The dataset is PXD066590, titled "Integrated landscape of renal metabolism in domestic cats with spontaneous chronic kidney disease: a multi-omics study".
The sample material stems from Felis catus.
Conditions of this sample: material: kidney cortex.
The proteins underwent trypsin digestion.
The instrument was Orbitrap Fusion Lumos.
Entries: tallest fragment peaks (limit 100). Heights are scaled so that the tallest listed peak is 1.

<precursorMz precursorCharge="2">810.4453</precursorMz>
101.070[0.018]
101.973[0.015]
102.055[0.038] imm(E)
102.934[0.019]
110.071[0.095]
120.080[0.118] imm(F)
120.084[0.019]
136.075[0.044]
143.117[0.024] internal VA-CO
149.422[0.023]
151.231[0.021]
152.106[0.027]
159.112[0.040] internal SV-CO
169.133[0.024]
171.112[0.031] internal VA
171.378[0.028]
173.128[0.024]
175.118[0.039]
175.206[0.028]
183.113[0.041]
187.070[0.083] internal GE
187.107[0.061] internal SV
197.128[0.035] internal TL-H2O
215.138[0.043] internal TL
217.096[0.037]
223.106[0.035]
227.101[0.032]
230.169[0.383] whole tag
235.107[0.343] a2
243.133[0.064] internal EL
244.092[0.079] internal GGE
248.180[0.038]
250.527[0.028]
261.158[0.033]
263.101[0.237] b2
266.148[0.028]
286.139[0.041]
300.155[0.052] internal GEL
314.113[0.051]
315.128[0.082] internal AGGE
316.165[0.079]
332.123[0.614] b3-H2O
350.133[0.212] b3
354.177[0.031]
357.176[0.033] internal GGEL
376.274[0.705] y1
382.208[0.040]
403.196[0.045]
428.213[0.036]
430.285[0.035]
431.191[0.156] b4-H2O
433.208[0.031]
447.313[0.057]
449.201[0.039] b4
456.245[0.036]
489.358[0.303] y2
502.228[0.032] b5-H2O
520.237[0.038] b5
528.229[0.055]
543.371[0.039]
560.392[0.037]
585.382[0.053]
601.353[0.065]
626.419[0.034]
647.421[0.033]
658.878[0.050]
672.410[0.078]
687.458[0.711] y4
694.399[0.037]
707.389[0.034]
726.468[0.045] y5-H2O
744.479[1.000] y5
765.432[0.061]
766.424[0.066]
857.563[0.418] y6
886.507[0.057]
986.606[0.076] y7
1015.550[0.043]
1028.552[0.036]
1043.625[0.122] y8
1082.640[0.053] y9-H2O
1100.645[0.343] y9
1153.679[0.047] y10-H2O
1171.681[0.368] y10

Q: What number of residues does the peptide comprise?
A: Length: 14 residues.

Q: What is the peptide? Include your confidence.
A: {"DFSVAGGELGPTLK(+229.16)": 0.99}

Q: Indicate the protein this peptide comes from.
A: Long-chain-fatty-acid--CoA ligase ACSBG1 (ACSBG1, A0ABI7Z3X1), residues 756 to 769.

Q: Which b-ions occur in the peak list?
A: b2, b3, b4 and b5.

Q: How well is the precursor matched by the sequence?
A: Error -0.5 ppm vs. calculated m/z 810.4457.